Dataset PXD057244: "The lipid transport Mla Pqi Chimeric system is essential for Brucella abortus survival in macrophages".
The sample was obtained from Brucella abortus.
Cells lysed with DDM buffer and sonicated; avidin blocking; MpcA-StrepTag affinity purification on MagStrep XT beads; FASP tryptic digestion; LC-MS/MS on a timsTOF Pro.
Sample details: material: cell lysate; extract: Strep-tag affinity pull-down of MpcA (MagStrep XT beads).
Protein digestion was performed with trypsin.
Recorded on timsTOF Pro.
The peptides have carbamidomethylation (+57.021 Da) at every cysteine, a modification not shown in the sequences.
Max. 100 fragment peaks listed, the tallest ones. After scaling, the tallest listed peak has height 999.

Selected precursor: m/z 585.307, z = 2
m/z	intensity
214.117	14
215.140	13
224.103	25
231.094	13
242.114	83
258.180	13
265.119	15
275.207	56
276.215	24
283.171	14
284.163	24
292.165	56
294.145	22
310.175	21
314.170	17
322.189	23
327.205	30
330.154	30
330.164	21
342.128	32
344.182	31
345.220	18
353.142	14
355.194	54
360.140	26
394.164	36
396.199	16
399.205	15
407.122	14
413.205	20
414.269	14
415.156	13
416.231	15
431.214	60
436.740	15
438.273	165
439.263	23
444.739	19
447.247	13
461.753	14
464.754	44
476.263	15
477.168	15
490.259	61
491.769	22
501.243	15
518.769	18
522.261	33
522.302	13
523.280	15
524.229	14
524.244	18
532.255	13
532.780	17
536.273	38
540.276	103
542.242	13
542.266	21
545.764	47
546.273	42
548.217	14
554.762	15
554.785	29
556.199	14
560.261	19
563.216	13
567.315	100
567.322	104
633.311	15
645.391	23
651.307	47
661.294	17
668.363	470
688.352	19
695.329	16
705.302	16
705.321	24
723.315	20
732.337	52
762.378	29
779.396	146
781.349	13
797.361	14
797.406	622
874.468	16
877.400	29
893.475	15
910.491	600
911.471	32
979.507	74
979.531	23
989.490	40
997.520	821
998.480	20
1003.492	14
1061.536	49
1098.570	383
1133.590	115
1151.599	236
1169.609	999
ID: ATSLETEYKK - confident, 99%
PTMs: none
Theoretical neutral mass: 1168.5976 Da
Protein match: Aconitate hydratase (acnA, Q57FS8)
Location: 397-406
Precursor neutral mass: 1168.599 Da
Peptide ends: one end was not made by the enzyme
Order taken from the database: none
Assignments:
1169.609: precursor
997.520: y8
797.406: y6
910.491: y7
668.363: y5
1098.570: y9
438.273: y3
779.396: y6-18
567.315: y4
242.114: b3-18
979.507: y8-18
490.259: y8-18^2
431.214: internal TSLE
292.165: internal YK
275.207: y2
355.194: b4-18
732.337: b7
394.164: internal TEY
342.128: internal ETE-18
344.182: internal LET
877.400: b8-18
360.140: internal ETE
330.164: internal SLE
399.205: y6^2
258.180: y2-17